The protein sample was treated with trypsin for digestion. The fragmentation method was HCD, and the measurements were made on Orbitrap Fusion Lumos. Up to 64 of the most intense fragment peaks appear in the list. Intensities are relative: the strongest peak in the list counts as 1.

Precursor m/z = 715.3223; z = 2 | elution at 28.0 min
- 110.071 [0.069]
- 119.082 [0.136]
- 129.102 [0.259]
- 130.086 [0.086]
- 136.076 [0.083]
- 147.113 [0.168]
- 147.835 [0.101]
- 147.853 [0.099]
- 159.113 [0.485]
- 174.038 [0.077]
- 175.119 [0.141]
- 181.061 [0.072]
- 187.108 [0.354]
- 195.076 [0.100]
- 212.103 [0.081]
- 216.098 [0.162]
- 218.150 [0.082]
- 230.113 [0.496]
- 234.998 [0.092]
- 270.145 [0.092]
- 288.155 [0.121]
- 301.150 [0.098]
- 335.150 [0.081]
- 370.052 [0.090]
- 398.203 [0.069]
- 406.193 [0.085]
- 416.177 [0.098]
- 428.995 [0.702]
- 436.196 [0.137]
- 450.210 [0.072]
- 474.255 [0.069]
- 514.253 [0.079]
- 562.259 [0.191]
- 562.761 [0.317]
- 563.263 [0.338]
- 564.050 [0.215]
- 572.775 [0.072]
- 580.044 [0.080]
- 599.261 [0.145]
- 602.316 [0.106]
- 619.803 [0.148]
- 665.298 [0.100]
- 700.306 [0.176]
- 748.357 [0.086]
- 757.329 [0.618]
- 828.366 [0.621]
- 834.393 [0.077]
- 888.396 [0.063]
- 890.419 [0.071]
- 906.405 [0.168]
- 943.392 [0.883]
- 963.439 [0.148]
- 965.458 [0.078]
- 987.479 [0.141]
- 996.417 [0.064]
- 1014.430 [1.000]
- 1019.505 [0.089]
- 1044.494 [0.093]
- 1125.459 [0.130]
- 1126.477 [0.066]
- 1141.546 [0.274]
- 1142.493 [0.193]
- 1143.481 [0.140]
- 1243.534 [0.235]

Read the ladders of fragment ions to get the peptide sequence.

The precursor ion at m/z 715.3223 carries charge 2+, so its neutral mass is 1428.630 Da.

y-ion series, C-terminus onward, starting at 19.018 (water plus a proton):
y1 175.119: +156.101 = R
y2 335.150: +160.031 = C(+57.02)
y3 436.196: +101.046 = T
y4 599.261: +163.065 = Y
y5 700.306: +101.045 = T
y6 757.329: +57.023 = G
y7 828.366: +71.037 = A
y8 943.392: +115.026 = D
y9 1014.430: +71.038 = A
y10 1142.493: +128.063 = Q
y11 1243.534: +101.041 = T
Subtract the last y ion from the whole peptide (MH+): 186.10 = a gap, perhaps S + V

For the b series, read from the N-terminus and start from a proton (1.007):
b2 187.108: +186.101 = a gap, perhaps S + V
b3 288.155: +101.047 = T

Together the steps give [186.101 Da]TQADAGTYTC[Carbamidomethyl]R, with each open stretch written as its mass.

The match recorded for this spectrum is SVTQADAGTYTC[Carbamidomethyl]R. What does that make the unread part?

The gap of 186.101 is SV, calculated 186.100.
The whole peptide comes to 1428.630 Da, against 1428.630 measured.

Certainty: near certain, 99%
Assignments: immonium Y 136.076, a(2) 159.113, y(1) 175.119, b(2) 187.108, int. TQ-H2O 212.103, int. TQ 230.113, b(3)-H2O 270.145, b(3) 288.155, int. TQA 301.150, y(2) 335.150, b(4)-H2O 398.203, int. TQAD 416.177, y(3) 436.196, y(4) 599.261, y(5) 700.306, y(6) 757.329, y(7) 828.366, y(8) 943.392, y(9)-H2O 996.417, y(9) 1014.430, y(10)-NH3 1125.459, y(10) 1142.493, y(11) 1243.534